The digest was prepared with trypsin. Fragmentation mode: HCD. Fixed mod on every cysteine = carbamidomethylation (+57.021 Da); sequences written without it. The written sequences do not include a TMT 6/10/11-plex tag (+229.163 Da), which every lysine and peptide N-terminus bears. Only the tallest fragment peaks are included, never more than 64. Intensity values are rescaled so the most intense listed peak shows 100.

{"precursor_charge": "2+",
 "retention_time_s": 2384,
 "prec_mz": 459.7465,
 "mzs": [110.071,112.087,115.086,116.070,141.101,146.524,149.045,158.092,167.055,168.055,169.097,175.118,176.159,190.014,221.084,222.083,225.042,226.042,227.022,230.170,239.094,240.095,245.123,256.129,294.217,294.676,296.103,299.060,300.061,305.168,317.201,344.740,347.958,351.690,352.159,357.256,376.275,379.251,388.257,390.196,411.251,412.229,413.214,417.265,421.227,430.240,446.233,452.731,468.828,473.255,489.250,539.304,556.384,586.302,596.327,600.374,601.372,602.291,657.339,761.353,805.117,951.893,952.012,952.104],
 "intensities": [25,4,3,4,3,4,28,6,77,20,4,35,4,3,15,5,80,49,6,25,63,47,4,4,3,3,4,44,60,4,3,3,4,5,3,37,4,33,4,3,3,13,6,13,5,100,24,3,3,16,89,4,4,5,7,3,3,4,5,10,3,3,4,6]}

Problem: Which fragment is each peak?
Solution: [(175.12, "y1"), (430.24, "y4"), (602.29, "y6"), (317.20, "b1"), (489.25, "b3"), (586.30, "b4"), (657.34, "b5"), (158.09, "y1-17"), (245.12, "y2-17"), (412.23, "y4-18"), (413.21, "y4-17"), (256.13, "PAS internal"), (112.09, "Imm-R-17"), (230.17, "intact tag")]

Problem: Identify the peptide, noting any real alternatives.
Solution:
#1 SGDPASR, good, 95%

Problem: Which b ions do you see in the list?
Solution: b1, b3, b4 and b5.

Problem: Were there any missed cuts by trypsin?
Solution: Count: 0.

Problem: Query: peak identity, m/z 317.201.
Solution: The ion observed at m/z 317.201 is b1. It represents the first residue (S), charge 1+.